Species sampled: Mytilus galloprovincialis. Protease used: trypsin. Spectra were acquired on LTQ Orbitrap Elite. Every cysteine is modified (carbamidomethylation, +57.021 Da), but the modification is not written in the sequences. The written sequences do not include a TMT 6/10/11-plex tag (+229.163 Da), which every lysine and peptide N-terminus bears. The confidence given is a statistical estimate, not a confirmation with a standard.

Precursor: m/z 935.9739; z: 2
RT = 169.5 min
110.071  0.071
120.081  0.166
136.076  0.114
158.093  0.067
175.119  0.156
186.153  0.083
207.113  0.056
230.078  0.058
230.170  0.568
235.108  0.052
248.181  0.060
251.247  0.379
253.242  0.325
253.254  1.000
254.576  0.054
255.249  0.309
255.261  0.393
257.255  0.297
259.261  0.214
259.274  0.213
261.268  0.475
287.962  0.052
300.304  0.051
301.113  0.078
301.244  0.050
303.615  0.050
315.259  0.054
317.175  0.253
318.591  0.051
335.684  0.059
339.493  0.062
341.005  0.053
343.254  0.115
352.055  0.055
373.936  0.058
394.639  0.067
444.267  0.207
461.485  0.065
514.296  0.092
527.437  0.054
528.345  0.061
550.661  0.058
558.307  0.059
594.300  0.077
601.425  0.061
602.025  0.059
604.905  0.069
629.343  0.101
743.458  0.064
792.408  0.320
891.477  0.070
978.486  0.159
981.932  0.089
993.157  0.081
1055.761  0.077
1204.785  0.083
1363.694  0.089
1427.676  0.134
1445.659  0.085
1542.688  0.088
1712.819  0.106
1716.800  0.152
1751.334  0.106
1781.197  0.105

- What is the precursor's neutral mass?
  1869.933 Da [(m/z − 1.00728) × 2].

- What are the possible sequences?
  VDNAYWIWSFQGR - very strong

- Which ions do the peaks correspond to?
  - y1, 175.12
- y5, 594.30
- y11, 1427.68
- y12, 1542.69
- b2, 444.27
- b3, 558.31
- b4, 629.34
- b5, 792.41
- b6, 978.49
- y1-NH3, 158.09
- a1, 301.24
- imm. F, 120.08
- imm. Y, 136.08
- cleaved tag, 230.17